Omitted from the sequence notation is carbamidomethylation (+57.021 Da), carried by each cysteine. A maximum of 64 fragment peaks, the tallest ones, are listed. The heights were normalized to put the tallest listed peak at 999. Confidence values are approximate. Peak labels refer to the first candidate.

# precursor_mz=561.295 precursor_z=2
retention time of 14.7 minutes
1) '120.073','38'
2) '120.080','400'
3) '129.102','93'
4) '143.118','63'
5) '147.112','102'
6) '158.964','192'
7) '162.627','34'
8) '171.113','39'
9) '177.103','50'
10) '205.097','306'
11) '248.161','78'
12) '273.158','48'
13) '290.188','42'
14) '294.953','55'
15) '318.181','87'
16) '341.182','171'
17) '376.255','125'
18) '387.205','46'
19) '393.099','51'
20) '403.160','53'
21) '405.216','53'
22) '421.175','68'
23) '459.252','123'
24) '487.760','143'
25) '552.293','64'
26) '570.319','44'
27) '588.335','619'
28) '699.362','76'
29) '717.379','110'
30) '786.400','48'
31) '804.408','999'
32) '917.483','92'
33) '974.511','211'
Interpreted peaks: y1+ at 147.11 | y2+ at 248.16 | y3+ at 376.26 | y5+ at 588.34 | y6+ at 717.38 | y7+ at 804.41 | y8+ at 917.48 | y8++ at 459.25 | y9+ at 974.51 | y9++ at 487.76 | b2+ at 205.10 | b3+ at 318.18 | b4+ at 405.22 | y1-H2O+ at 129.10 | y5-H2O+ at 570.32 | y6-H2O+ at 699.36 | y7-H2O+ at 786.40 | b4-H2O+ at 387.21 | a2+ at 177.10 | a3+ at 290.19 | p-H2O++ at 552.29 | internal-GI-CO at 143.12 | internal-GI at 171.11 | internal-PDK at 341.18 | imm F at 120.08
Suggested sequence: FGISEPDKTK
Certainty: almost certain
Mods: none
Calculated monoisotopic mass: 1120.5764 Da
Matched intensity: 89%
Organism: Xenopus laevis
Precursor neutral mass: 1120.575 Da

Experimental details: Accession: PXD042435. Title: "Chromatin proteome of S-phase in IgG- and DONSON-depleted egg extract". Sampled organism(s): Xenopus laevis. Recorded for this sample: material: egg extract replicating chromatin; fraction: band 02. Cleavage enzyme: trypsin. Run on Orbitrap Fusion Lumos.